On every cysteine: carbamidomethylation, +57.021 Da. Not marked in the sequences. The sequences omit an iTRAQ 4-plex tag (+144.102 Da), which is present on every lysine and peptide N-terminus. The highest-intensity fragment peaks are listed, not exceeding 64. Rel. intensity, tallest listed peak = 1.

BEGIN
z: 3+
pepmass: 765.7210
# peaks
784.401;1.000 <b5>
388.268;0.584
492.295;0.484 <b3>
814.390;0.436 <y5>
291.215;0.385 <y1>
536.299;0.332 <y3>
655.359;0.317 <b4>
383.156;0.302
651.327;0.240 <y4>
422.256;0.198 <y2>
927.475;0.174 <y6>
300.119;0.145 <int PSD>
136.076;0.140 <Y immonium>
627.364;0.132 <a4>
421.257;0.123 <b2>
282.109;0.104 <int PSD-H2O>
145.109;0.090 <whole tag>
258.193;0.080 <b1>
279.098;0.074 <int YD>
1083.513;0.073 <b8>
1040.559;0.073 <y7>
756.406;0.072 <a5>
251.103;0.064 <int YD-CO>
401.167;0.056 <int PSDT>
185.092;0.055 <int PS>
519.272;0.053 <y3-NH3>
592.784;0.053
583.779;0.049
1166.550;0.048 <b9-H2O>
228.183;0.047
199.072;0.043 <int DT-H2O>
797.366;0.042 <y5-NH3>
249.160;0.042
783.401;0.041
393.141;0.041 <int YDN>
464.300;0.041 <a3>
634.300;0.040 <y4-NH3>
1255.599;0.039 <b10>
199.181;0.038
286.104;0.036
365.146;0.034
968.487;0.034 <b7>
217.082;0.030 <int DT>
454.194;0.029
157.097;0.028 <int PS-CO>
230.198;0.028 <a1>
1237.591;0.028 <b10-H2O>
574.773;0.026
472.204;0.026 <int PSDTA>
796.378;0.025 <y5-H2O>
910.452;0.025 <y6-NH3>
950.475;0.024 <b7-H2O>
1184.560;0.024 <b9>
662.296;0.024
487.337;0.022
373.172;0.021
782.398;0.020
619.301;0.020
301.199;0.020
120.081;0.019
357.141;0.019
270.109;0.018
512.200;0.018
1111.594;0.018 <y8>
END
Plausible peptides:
- LYAYEPSDTALLYDNMK (99%)
Mods: only the fixed ones; Monoisotopic mass: 2294.1384 Da; Error: +1.2 ppm; Explained intensity: 79%; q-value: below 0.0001; Protein match: Anterior gradient protein 2 homolog (Agr2, O88312); Species: Mus musculus; Measured neutral mass: 2294.141 Da; Residues the ladder does not order: P6-S7

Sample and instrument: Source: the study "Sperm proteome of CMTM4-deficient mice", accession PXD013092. The biological material was derived from Mus musculus. Sample conditions: material: sperm; itraq mix: Cmtm4 knockout and wild type. Enzymatic digestion was performed using trypsin. What were the spectra measured on? Q Exactive.